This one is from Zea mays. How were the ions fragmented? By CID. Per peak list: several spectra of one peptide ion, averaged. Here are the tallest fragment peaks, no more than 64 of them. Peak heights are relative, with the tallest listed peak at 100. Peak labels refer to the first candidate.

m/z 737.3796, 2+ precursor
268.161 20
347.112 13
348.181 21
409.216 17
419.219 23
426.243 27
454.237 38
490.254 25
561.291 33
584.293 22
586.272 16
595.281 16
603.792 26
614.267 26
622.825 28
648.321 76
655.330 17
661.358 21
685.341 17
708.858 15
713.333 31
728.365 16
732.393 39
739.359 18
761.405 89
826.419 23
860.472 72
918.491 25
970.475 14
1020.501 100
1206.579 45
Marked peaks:
348.181: y_3
419.219: y_4
490.254: y_5
561.291: y_6
648.321: y_7
761.405: y_8
860.472: y_9
1020.501: y_10
1206.579: y_11
603.792: y_11^2
708.858: y_13^2
268.161: b_3
454.237: b_4
614.267: b_5
713.333: b_6
826.419: b_7
595.281: y_11-NH3^2
426.243: a_4
586.272: a_5
685.341: a_6
728.365: precursor-H2O^2
347.112: int. WC[Carbamidomethyl]
Sequence: GPIWC[Carbamidomethyl]VLSAAASNK (99%)
Modifications: carbamidomethylation on C5; Elemental formula: C65H104N18O19S; Calculated monoisotopic mass: 1472.7446 Da; Bonds covered: 10 of 13; Stretches of unproven order: P2-I3, S12-K14